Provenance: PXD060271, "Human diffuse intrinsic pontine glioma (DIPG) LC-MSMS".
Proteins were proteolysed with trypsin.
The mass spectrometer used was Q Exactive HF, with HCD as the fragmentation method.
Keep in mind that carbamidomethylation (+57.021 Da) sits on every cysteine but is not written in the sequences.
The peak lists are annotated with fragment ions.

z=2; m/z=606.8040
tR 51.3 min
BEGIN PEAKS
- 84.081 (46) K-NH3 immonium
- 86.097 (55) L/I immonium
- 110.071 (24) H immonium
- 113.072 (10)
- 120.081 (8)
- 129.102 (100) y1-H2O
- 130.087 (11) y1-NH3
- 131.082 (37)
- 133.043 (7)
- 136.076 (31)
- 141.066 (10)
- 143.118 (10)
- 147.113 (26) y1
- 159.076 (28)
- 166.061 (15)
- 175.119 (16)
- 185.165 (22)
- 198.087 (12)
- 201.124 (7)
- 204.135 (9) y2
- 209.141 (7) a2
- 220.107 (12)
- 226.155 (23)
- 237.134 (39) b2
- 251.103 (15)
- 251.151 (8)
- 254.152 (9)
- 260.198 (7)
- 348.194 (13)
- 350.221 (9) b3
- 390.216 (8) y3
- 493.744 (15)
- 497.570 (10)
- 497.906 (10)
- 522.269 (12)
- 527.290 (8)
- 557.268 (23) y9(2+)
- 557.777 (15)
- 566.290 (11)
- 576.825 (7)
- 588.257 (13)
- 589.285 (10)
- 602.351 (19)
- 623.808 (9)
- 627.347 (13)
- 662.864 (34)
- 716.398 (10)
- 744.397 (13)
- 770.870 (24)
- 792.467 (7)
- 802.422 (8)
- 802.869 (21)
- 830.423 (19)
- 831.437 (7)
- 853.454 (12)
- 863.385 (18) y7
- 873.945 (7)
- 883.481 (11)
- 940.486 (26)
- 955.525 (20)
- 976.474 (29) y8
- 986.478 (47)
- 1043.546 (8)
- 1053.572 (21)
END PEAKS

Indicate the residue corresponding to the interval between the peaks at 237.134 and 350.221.
For a gap of 113.087, the match is leucine or isoleucine (L/I), with residue mass 113.084.

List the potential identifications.
1) VHLTEDQWGK (confident, 99%)

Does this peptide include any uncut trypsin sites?
Zero.

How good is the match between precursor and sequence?
The m/z calculates to 606.8040, so the error is 0.0 ppm.

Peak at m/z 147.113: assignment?
Peak at m/z 147.113, assigned y1: the last residue (K), charge 1+.

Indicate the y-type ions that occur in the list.
y1, y2, y3, y7, y8 and y9.